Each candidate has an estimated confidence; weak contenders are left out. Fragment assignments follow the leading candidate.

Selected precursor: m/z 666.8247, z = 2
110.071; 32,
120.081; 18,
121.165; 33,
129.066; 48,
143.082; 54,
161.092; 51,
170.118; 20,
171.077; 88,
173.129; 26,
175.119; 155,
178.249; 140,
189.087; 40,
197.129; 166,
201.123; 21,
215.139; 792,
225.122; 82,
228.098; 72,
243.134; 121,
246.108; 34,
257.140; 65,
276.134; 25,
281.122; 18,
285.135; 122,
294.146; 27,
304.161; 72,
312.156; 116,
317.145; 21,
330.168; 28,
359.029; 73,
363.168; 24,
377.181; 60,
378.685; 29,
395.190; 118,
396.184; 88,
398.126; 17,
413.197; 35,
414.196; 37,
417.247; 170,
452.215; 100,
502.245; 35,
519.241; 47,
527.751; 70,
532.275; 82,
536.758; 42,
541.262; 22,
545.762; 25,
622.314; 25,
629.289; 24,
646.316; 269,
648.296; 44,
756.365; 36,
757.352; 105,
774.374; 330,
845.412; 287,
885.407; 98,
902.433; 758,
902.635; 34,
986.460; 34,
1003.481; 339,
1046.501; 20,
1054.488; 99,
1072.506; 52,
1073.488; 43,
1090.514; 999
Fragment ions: 175.12 is y1+; 304.16 is y2+; 417.25 is y3+; 532.28 is y4+; 646.32 is y5+; 774.37 is y6+; 845.41 is y7+; 902.43 is y8+; 1003.48 is y9+; 502.25 is y9++; 1090.51 is y10+; 545.76 is y10++; 243.13 is b2+; 330.17 is b3+; 629.29 is y5-NH3+; 756.37 is y6-H2O+; 757.35 is y6-NH3+; 378.69 is y6-H2O++; 885.41 is y8-NH3+; 986.46 is y9-NH3+; 1072.51 is y10-H2O+; 1073.49 is y10-NH3+; 536.76 is y10-H2O++; 225.12 is b2-H2O+; 312.16 is b3-H2O+; 541.26 is b6-H2O+; 215.14 is a2+; 129.07 is internal GA; 161.09 is internal ST-CO; 171.08 is internal ST-H2O; 173.13 is internal IS-CO; 189.09 is internal ST; 201.12 is internal IS; 228.10 is internal STG-H2O; 246.11 is internal STG; 317.15 is internal STGA
Sequences that fit:
#1 EISTGAQNDLER: secure, 99%
Modified residues: none | Precursor error: +2.3 ppm | Neutral mass: 1331.635 Da | Residues whose order the peaks leave open: E1-I2

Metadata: Organism(s): Moorella thermoacetica ATCC 39073. Recorded for this sample: strain: ATCC 39073. Digested with trypsin. Spectra were acquired by HCD fragmentation; the instrument was Orbitrap Fusion Lumos.